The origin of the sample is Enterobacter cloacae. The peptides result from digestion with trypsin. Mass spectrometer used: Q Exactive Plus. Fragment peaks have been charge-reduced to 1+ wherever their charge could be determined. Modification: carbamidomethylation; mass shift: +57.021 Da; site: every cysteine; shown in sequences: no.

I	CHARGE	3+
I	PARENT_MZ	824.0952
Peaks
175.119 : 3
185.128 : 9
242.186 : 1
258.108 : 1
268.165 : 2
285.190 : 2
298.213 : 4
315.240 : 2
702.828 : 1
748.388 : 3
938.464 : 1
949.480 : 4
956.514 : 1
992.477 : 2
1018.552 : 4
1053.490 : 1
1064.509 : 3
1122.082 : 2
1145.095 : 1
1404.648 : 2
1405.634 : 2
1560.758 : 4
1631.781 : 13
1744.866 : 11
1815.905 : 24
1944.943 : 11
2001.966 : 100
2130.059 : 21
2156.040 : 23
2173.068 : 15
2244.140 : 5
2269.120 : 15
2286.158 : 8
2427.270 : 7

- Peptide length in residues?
  Its length is 22 residues.

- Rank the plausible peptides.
  AIIK(+43.01)GEAIARPQDDTTLQMAER
Reliability: strong, 90%

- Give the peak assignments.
  175.119 y1; 185.128 b2; 258.108 internal GEA; 285.190 internal IK(+43.01); 298.213 b3; 702.828 y12^2; 949.480 y8; 992.477 y18-H2O^2; 1064.509 y9; 1404.648 y12; 1560.758 y13; 1631.781 y14; 1744.866 y15; 1815.905 y16; 1944.943 y17; 2001.966 y18; 2156.040 y19-NH3; 2173.068 y19; 2269.120 y20-NH3; 2286.158 y20

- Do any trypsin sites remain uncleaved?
  Missed cleavages: none.